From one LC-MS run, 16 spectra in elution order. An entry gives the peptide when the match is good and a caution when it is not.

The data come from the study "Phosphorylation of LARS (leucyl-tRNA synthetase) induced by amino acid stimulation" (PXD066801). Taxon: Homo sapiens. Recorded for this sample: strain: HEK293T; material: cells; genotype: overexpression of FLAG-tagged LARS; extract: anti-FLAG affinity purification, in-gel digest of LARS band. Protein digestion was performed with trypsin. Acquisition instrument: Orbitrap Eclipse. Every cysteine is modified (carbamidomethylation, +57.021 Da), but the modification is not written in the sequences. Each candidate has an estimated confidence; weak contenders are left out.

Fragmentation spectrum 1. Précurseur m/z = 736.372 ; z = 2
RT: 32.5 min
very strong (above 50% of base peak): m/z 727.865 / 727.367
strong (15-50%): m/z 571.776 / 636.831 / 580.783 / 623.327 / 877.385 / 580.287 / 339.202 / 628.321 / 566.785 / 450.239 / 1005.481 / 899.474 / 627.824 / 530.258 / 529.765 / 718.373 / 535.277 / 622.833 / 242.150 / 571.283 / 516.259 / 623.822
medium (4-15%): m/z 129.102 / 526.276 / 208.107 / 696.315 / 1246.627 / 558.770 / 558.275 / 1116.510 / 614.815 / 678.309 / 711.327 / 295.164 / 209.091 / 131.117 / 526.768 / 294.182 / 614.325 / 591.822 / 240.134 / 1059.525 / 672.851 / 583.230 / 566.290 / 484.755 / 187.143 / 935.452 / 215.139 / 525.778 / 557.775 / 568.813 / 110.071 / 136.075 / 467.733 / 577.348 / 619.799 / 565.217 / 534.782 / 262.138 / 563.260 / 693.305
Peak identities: 110.071 (imm H), 136.075 (imm Y), 187.143 (TI-CO internal), 208.107 (b2-H2O+), 209.091 (b2-NH3+), 215.139 (TI internal), 242.150 (LQ internal), 295.164 (y2+), 339.202 (b3+), 450.239 (b4-NH3+), 529.765 (b9-H2O++), 530.258 (b9-NH3++), 558.275 (y9-H2O++), 558.770 (y9-NH3++), 577.348 (b5-H2O+), 580.287 (b10-H2O++), 580.783 (b10-NH3++), 583.230 (PSHCT internal), 614.815 (y10-H2O++), 623.822 (y10++), 636.831 (b11-H2O++), 693.305 (y5+), 696.315 (PSHCTI internal), 727.367 (precursor-H2O++), 727.865 (precursor-NH3++), 877.385 (y7+), 899.474 (b8-NH3+), 1005.481 (y8+), 1116.510 (y9-NH3+), 1246.627 (y10+)
Best hit: QPLQKPSHCTIY [0.99]
Elemental formula: C65H102N18O19S; Calculated monoisotopic mass: 1470.7289 Da; Protein match: Leucine--tRNA ligase, cytoplasmic (LARS1, Q9P2J5); Position in protein: 928-939; Organism: Homo sapiens

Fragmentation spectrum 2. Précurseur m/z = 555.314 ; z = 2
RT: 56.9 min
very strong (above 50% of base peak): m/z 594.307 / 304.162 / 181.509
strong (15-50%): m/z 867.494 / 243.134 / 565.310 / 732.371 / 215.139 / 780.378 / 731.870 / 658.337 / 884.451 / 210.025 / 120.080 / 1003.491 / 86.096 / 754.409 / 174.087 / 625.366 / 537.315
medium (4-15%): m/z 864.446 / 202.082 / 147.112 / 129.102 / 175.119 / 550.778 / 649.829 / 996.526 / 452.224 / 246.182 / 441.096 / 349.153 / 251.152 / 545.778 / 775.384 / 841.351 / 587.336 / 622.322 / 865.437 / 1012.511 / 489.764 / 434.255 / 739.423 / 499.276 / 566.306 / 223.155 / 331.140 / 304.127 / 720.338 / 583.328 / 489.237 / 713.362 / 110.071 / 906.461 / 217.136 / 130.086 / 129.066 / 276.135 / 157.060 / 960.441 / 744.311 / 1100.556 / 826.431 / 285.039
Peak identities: 86.096 (imm L/I), 110.071 (imm H), 129.102 (y1-H2O+), 130.086 (y1-NH3+), 147.112 (y1+), 215.139 (a2+), 243.134 (b2+), 246.182 (y2+), 434.255 (y7++), 489.764 (y8-H2O++), 622.322 (b5+), 625.366 (y5+), 754.409 (y6+), 864.446 (b7+), 867.494 (y7+), 996.526 (y8+)
Best hit: LELEHIEVK [0.99]
Elemental formula: C50H84N12O16; Calculated monoisotopic mass: 1108.6128 Da; Protein match: Leucine--tRNA ligase, cytoplasmic (LARS1, Q9P2J5); Position in protein: 1031-1039; Organism: Homo sapiens

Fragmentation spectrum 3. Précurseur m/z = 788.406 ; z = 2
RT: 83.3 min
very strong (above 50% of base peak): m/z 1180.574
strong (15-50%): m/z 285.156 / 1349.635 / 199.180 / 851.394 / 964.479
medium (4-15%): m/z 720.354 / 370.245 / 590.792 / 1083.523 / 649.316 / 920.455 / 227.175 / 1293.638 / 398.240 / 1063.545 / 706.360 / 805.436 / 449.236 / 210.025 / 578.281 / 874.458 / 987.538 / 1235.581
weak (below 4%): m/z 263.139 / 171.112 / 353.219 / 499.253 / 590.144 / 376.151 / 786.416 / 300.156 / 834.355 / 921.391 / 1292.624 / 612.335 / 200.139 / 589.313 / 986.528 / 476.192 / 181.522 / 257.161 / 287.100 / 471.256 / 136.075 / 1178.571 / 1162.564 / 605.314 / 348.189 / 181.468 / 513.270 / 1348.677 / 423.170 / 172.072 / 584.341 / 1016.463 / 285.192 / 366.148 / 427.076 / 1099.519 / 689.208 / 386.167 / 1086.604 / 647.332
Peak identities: 200.139 (a2+), 370.245 (a4+), 398.240 (b4+), 513.270 (b5+), 1063.545 (y10+), 1178.571 (y11+), 1348.677 (y13+)
Best hit: LNIGDQIMSINGTSL [0.60]

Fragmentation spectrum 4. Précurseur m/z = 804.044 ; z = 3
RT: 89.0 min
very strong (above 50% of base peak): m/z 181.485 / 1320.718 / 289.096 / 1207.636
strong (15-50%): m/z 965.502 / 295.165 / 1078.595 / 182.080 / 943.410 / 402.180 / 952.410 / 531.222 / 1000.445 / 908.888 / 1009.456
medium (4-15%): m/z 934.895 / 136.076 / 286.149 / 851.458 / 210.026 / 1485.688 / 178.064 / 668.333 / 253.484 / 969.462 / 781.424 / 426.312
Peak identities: 136.076 (imm Y), 182.080 (y1+), 286.149 (b2+), 295.165 (y2+), 668.333 (b6+), 781.424 (b7+), 908.888 (b16++), 943.410 (b17-H2O++), 952.410 (b17++), 1000.445 (b18-NH3++), 1485.688 (b13+)
Best hit: ERPTPSLNNNCTTSEDSLVLY [0.90]
Elemental formula: C100H160N28O39S; Calculated monoisotopic mass: 2409.1118 Da; Protein match: Bifunctional glutamate/proline--tRNA ligase (EPRS1, P07814); Position in protein: 734-754; Organism: Homo sapiens

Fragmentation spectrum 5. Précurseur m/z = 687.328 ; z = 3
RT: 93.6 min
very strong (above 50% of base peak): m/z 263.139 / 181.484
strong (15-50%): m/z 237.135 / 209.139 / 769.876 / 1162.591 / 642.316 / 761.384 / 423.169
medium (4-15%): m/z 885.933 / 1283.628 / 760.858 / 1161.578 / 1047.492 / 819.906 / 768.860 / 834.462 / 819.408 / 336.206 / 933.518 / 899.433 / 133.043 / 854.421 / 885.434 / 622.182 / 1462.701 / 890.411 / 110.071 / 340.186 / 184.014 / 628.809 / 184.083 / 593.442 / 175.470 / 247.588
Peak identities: 110.071 (imm H), 133.043 (imm C(cam)), 209.139 (a2+), 237.135 (b2+), 263.139 (y2+), 336.206 (b3+), 423.169 (y3+), 642.316 (b11++), 760.858 (b14-H2O++), 769.876 (b14++), 819.408 (b15++), 819.906 (b15++ isotope), 885.434 (b8+), 890.411 (b16-H2O++), 899.433 (b16++), 1283.628 (b11+)
Best hit: HVVFTAETHNFPTGVCPF [0.90]
Elemental formula: C95H134N24O26S; Calculated monoisotopic mass: 2058.9622 Da; Protein match: Phosphoribosylformylglycinamidine synthase (PFAS, O15067); Position in protein: 303-320; Organism: Homo sapiens

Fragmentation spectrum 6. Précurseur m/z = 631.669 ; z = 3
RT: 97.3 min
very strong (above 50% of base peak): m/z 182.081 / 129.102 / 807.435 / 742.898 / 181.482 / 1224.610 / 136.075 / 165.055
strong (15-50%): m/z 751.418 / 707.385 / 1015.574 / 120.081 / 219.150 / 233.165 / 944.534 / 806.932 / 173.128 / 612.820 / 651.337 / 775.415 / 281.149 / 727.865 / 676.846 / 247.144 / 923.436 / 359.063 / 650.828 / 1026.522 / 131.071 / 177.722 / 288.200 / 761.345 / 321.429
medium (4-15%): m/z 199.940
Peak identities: 120.081 (imm F), 136.075 (imm Y), 182.081 (y1+), 233.165 (a2+), 281.149 (y2+), 650.828 (b11++), 707.385 (b12++), 742.898 (b13++), 806.932 (b14++)
Best hit: FIKPLSNAYHELAQVY [0.90]
Elemental formula: C90H133N21O24; Calculated monoisotopic mass: 1891.9832 Da; Protein match: COP9 signalosome complex subunit 3 (COPS3, Q9UNS2); Position in protein: 252-267; Organism: Homo sapiens

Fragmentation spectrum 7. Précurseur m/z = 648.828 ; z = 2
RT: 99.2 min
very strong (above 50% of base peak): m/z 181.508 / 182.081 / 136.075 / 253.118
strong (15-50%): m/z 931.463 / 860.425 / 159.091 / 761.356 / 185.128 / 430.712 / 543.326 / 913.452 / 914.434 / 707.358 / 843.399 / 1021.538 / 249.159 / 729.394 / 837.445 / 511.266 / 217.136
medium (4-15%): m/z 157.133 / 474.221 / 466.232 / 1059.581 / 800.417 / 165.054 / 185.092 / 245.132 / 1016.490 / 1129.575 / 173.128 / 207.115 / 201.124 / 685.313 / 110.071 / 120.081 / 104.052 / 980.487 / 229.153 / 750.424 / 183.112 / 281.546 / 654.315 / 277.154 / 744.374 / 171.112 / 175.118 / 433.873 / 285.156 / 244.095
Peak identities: 104.052 (imm M), 136.075 (imm Y), 182.081 (y1+), 217.136 (a2+), 245.132 (b2+), 253.118 (y2+), 761.356 (b7+), 843.399 (b8-NH3+), 860.425 (b8+), 913.452 (b9-H2O+), 914.434 (b9-NH3+), 931.463 (b9+)
Best hit: LMNETTAVALAY [0.99]
Elemental formula: C57H93N13O19S; Calculated monoisotopic mass: 1295.6431 Da

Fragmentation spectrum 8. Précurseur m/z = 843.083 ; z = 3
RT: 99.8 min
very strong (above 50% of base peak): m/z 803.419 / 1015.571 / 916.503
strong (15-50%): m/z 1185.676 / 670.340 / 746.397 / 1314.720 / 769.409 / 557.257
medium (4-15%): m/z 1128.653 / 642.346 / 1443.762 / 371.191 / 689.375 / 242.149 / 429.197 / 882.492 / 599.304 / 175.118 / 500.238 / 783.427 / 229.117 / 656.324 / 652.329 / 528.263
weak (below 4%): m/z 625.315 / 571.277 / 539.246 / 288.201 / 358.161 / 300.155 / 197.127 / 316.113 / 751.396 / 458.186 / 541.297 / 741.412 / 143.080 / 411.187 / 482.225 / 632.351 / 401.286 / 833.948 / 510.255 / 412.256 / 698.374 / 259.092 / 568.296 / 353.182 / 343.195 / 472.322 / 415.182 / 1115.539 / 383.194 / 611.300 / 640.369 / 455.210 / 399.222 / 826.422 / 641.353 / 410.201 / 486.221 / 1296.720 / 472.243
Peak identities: 175.118 (y1+), 242.149 (b3+), 410.201 (b5-H2O+), 541.297 (b6+), 640.369 (b7+), 826.422 (b9+)
Best hit: GLAGEIVGEVRCHM(ox)EENQRVAR as its M+1 isotope [0.60]

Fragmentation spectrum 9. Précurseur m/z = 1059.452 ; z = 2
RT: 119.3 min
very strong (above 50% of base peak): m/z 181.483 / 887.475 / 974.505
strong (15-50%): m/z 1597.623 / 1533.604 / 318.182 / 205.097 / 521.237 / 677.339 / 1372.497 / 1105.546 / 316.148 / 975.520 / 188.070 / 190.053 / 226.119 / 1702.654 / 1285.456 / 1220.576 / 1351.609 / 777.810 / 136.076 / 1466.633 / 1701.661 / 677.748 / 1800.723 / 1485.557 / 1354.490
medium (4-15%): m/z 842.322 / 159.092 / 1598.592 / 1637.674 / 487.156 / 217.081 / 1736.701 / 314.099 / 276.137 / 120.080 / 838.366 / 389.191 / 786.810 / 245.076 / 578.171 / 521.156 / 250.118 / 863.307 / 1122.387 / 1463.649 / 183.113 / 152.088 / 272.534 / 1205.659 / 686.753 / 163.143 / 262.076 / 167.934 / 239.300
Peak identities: 120.080 (imm F), 136.076 (imm Y), 159.092 (imm W), 205.097 (y1+), 276.137 (b2+), 316.148 (SEV internal), 318.182 (y2+), 677.748 (b12-H2O++), 686.753 (b12++), 777.810 (b14-H2O++), 786.810 (b14++), 842.322 (b15-H2O++), 863.307 (b7+), 1122.387 (b10+), 1285.456 (b11+), 1354.490 (b12-H2O+), 1372.497 (b12+), 1485.557 (b13+), 1701.661 (b15+), 1702.654 (b15+ isotope), 1800.723 (b16+)
Best hit: FQDMM(ox)GHGSDYSLSEVLW [0.50] or FQDM(ox)MGHGSDYSLSEVLW [0.50]
Protein match: X-ray repair cross-complementing protein 6 (XRCC6, P12956); Position in protein: 131-148; Organism: Homo sapiens

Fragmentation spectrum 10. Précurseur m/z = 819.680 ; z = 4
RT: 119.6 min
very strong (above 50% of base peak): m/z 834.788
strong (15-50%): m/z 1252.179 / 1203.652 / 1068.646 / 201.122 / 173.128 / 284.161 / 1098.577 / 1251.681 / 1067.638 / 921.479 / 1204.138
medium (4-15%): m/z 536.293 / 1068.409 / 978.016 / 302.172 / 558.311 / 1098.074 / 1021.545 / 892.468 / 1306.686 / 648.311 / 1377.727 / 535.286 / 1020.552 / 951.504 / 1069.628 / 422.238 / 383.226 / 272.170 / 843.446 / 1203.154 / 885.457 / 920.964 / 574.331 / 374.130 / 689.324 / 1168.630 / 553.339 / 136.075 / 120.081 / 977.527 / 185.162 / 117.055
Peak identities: 173.128 (a2+), 201.122 (b2+), 284.161 (b3-H2O+), 302.172 (b3+), 374.130 (NSGD internal), 383.226 (b4-H2O+), 648.311 (y6+), 834.788 (y24+++), 885.457 (y16++), 920.964 (y17++), 977.527 (y18++), 1098.074 (y21++), 1098.577 (b22-H2O++), 1203.154 (y23++), 1203.652 (y23++ isotope), 1251.681 (y24++), 1252.179 (y24++ isotope)
Best hit: SLTVNSGDPPLGALLAVEHVKDDVSISVEEGK [0.90]
Elemental formula: C142H235N37O51; Calculated monoisotopic mass: 3274.6933 Da; Protein match: Bifunctional glutamate/proline--tRNA ligase (EPRS1, P07814); Position in protein: 5-36; Organism: Homo sapiens

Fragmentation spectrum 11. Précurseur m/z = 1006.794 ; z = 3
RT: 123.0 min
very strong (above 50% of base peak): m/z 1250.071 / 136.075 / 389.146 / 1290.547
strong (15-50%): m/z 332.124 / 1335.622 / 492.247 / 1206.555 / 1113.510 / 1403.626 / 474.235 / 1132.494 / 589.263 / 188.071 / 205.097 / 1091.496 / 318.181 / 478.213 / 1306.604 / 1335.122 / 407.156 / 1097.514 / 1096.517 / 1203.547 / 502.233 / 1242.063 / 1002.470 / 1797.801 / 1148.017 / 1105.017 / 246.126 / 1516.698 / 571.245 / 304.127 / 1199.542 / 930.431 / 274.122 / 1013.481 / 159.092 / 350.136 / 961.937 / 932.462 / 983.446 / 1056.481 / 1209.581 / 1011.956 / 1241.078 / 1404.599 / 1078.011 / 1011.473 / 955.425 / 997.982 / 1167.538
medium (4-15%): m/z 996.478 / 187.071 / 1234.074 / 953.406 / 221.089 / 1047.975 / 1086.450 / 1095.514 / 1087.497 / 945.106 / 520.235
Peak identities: 136.075 (imm Y), 159.092 (imm W), 187.071 (b2+), 205.097 (y1+), 246.126 (CL-CO internal), 274.122 (CL internal), 318.181 (y2+), 332.124 (b3-H2O+), 350.136 (b3+), 389.146 (b4-H2O+), 407.156 (b4+), 474.235 (TVCL internal), 478.213 (y3+), 492.247 (a5+), 502.233 (b5-H2O+), 520.235 (b5+), 589.263 (b6-H2O+), 930.431 (y7+), 1047.975 (y19-NH3++), 1056.481 (y19++), 1105.017 (y20-NH3++), 1113.510 (y20++), 1132.494 (y9+), 1203.547 (b11-H2O+), 1206.555 (y21++), 1241.078 (y22-H2O++), 1250.071 (y22++), 1290.547 (y11+), 1306.604 (y23++), 1335.122 (y24++), 1335.622 (y24++ isotope), 1403.626 (y12+), 1516.698 (y13+), 1797.801 (y16+)
Best hit: EGYGLSWNSNLSGHLLSASDDHTVCLW [0.99]
Elemental formula: C132H192N36O44S; Calculated monoisotopic mass: 3017.3614 Da; Protein match: Histone-binding protein RBBP7 (RBBP7, Q16576); Position in protein: 178-204; Organism: Homo sapiens

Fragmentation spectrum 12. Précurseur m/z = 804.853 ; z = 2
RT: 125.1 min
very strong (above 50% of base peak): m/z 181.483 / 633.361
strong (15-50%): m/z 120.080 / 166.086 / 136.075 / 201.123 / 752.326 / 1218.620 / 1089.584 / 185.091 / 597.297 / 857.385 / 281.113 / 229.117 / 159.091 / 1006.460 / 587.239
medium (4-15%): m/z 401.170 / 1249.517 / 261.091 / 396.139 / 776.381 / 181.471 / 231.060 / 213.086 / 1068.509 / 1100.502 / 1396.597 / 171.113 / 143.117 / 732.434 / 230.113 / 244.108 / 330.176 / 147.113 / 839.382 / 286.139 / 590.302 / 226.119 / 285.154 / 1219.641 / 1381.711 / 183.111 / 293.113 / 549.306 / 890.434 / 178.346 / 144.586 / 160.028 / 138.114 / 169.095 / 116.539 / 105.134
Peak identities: 120.080 (imm F), 159.091 (imm W), 166.086 (y1+), 226.119 (PAG internal), 261.091 (b2+), 281.113 (y2+), 285.154 (QGV internal), 286.139 (GLD internal), 396.139 (y3+), 401.170 (GLDD internal), 752.326 (y6+), 839.382 (b9-H2O+), 857.385 (b9+)
Best hit: MEPAGSQGVWGLDDF [0.90]
Elemental formula: C71H101N17O24S; Calculated monoisotopic mass: 1607.6926 Da; Protein match: Serine/threonine-protein phosphatase 2A activator (PTPA, Q15257); Position in protein: 236-250; Organism: Homo sapiens

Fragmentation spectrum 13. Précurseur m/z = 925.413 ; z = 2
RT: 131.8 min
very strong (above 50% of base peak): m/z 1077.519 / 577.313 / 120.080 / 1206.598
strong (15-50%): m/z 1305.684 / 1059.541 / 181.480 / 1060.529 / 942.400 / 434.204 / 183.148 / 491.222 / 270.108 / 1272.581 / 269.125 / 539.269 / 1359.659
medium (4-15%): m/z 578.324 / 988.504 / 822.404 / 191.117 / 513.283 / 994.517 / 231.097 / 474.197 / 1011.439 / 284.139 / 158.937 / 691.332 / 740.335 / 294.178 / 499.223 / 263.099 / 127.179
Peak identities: 120.080 (imm F), 191.117 (a2+), 263.099 (y2-NH3+), 434.204 (y4+), 474.197 (y5-NH3+), 491.222 (y5+), 691.332 (b8+), 1272.581 (b13+)
Best hit: AFFGGPGGFSFEASGPGNF [0.60]

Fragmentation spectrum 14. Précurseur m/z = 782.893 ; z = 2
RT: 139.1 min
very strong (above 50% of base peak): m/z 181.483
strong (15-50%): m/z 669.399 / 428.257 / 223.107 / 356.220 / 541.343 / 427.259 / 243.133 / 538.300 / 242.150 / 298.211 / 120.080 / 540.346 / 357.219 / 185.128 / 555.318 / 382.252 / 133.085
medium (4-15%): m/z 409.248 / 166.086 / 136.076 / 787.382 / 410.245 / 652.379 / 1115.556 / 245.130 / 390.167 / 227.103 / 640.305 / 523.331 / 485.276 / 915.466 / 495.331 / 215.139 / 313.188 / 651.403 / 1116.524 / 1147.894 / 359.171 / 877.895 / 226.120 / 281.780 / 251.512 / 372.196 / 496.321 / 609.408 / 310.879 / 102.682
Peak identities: 120.080 (imm F), 166.086 (y1+), 223.107 (y2+), 640.305 (b6+), 787.382 (b7+), 1115.556 (b11+)
Best hit: WLDPGAFGTLGVGAGF [0.85]
Elemental formula: C75H105N17O20; Calculated monoisotopic mass: 1563.7722 Da; Protein match: 2-hydroxyacyl-CoA lyase 2 (ILVBL, A1L0T0); Position in protein: 487-502; Organism: Homo sapiens

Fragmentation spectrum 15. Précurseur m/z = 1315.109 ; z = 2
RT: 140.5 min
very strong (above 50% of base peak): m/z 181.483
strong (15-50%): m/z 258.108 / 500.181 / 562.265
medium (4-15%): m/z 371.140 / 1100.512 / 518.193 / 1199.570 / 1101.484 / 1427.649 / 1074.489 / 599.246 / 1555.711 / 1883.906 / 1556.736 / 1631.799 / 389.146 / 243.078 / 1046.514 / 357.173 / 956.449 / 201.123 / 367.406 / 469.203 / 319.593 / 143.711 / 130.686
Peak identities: 243.078 (b2-H2O+), 371.140 (b3-H2O+), 389.146 (b3+), 500.181 (b4-H2O+), 518.193 (b4+), 562.265 (y5+), 599.246 (b5-H2O+), 1074.489 (b9+), 1100.512 (y9+), 1199.570 (y10+), 1883.906 (y16+)
Best hit: EMQEVETNLQEVVFDYLHATAY [0.90]
Elemental formula: C117H173N27O40S; Calculated monoisotopic mass: 2628.2054 Da; Protein match: Mitochondrial-processing peptidase subunit beta (PMPCB, O75439); Position in protein: 181-202; Organism: Homo sapiens

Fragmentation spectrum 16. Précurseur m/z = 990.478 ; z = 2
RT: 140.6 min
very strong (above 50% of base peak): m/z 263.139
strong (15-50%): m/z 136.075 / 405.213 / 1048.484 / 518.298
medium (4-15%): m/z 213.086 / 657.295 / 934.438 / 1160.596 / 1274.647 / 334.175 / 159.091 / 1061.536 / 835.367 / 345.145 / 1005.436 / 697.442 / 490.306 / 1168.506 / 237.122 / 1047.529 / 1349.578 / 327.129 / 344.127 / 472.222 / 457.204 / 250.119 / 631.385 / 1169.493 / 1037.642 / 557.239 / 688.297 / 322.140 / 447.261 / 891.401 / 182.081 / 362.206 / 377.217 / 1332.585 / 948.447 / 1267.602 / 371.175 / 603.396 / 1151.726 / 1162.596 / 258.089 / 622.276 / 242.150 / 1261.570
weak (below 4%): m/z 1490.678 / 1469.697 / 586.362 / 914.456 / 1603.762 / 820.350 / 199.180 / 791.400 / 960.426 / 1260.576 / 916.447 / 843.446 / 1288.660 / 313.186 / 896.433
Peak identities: 136.075 (imm Y), 182.081 (y1+), 242.150 (b3+), 345.145 (y2+), 377.217 (a4+), 405.213 (b4+), 490.306 (a5+), 518.298 (b5+), 631.385 (b6+), 1349.578 (y11+)
Best hit: AIGYLIPLMDAEYANYY [0.85]
Elemental formula: C94H134N18O27S; Calculated monoisotopic mass: 1978.9387 Da; Protein match: Splicing factor 3B subunit 1 (SF3B1, O75533); Position in protein: 749-765; Organism: Homo sapiens